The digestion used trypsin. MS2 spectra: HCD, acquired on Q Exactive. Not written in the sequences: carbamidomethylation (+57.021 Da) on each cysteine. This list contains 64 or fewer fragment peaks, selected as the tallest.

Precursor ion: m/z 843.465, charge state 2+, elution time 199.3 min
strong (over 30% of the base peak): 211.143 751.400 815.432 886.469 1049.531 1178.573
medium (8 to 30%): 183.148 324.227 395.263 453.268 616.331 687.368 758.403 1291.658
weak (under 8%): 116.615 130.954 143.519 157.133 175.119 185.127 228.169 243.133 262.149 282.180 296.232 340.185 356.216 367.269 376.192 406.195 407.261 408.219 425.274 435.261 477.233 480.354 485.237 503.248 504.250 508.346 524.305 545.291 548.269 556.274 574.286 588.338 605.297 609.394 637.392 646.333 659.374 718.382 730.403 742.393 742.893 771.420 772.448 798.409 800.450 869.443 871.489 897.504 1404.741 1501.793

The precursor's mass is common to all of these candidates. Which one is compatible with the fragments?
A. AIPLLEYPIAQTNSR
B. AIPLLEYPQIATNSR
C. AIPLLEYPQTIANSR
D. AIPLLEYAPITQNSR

D, i.e. AIPLLEYAPITQNSR.

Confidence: secure, 99%
Matched peaks: 175.119 [y1 +R] | 262.149 [y2 +S] | 376.192 [y3 +N] | 504.250 [y4 +Q] | 605.297 [y5 +T] | 718.382 [y6 +I] | 815.432 [y7 +P] | 408.219 [y7^2+] | 886.469 [y8 +A] | 1049.531 [y9 +Y] | 1178.573 [y10 +E] | 1291.658 [y11 +L] | 646.333 [y11^2+] | 1404.741 [y12 +L] | 1501.793 [y13 +P] | 751.400 [y13^2+] | 185.127 [b2 +AI] | 282.180 [b3 +P] | 395.263 [b4 +L] | 508.346 [b5 +L] | 637.392 [b6 +E] | 800.450 [b7 +Y] | 871.489 [b8 +A] | 798.409 [y7-17] | 869.443 [y8-17] | 742.393 [y13-18^2+] | 742.893 [y13-17^2+] | 157.133 [a2] | 367.269 [a4] | 480.354 [a5] | 609.394 [a6] | 183.148 [int IP-28] | 211.143 [int IP] | 243.133 [int LE] | 324.227 [int IPL] | 356.216 [int LLE] | 406.195 [int LEY] | 453.268 [int PLLE] | 477.233 [int LEYA] | 616.331 [int PLLEY] | 687.368 [int PLLEYA]